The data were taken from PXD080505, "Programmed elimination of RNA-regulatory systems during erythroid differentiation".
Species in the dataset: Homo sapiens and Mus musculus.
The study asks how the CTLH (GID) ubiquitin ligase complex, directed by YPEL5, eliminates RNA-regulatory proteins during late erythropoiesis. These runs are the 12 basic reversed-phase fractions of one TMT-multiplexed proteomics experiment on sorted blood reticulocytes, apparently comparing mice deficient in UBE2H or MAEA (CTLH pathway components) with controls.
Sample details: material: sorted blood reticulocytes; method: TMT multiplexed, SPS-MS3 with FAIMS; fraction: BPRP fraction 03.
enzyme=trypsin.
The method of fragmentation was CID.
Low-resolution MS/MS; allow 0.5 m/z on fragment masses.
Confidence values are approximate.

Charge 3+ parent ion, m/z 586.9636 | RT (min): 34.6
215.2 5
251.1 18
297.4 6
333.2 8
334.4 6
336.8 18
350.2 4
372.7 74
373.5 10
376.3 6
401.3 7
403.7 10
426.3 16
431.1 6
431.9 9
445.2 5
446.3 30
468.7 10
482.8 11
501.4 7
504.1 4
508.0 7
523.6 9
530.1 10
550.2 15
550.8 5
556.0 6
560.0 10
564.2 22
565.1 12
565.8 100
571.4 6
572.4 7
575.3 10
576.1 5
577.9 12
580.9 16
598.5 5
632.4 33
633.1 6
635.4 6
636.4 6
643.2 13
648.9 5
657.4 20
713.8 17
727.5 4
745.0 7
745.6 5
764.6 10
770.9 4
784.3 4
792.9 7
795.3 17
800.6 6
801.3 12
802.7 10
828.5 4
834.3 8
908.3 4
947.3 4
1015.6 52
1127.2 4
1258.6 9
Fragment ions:
- 333.2: y3 +TGR
- 446.3: y4 +I
- 632.4: y5 +W
- 795.3: y6 +Y
- 1015.6: y8 +GY
- 565.8: y9^2 +D
- 1258.6: y10 +Q
- 501.4: b2 +[+229.1629]-RD
- 251.1: b2^2
- 372.7: b4^2 +QD
- 801.3: b5 +G
- 401.3: b5^2
- 482.8: b6^2 +Y
- 564.2: b7^2 +Y
- 657.4: b8^2 +W
- 713.8: b9^2 +I
- 764.6: b10^2 +T
- 792.9: b11^2 +G
- 580.9: precursor-H2O^3
Assignment: [+229.1629]-RDQDGYYWITGR (99%)
Modifications: a TMT 6/10/11-plex tag on the N-terminus
Bonds covered: 10 of 11
Observed mass: 1757.869 Da
Stretches of unproven order: R1-D2